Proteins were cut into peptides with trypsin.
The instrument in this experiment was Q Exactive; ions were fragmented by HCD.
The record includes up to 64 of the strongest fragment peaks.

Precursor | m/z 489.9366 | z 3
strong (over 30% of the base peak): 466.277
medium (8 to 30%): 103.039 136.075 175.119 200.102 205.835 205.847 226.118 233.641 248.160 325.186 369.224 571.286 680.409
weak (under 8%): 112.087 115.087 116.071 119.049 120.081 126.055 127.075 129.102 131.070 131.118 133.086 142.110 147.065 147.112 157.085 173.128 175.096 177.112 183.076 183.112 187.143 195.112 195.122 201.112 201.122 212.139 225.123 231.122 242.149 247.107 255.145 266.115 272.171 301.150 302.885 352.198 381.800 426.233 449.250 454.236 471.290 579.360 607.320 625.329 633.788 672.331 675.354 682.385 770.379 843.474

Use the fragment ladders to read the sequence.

The precursor at m/z 489.9366, charge 3+, has a neutral mass of 1466.788 Da.

y fragments, read from the C-terminus, starting with one water and one proton (19.018):
y1 175.119: +156.101 = R
y2 272.171: +97.052 = P
y3 369.224: +97.053 = P
y4 466.277: +97.053 = P
y5 579.360: +113.083 = L/I
y6 680.409: +101.049 = T
y7 843.474: +163.065 = Y
How far from the last y ion to MH+? 624.32 = residues left unassigned

b ladder as read from the N-terminus, with a proton (1.007) as the base:
b2 200.102: +199.095 = perhaps A + Q (order unknown)
b3 301.150: +101.048 = T
b? 625.329: +324.179 = residues left unassigned

The steps fix {199.095}T{324.179}YTLPPPR, where a mass stands for residues that they leave open. Leu and Ile weigh the same, so both are written L.

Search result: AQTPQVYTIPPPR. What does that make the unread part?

AQ accounts for the 199.095 gap (calc. 199.096).
PQV accounts for the 324.179 gap (calc. 324.180).
Total: 1466.788 Da calculated, 1466.788 Da from the precursor.

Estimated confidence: 0.99
Fragment matches: {"y4": 466.28, "imm Y": 136.08, "y3": 369.22, "y1": 175.12, "int. PQ": 226.12, "y4++": 233.64, "int. PQV": 325.19, "b2": 200.10, "y6": 680.41, "b3": 301.15, "y5": 579.36, "y4-NH3": 449.25, "y2": 272.17, "b2-NH3": 183.08, "b6": 625.33, "y3-NH3": 352.20, "y7": 843.47, "y2-NH3": 255.15, "int. TPQV": 426.23, "b6-H2O": 607.32, "imm R-NH3": 112.09, "int. PP": 195.11, "b7-H2O": 770.38}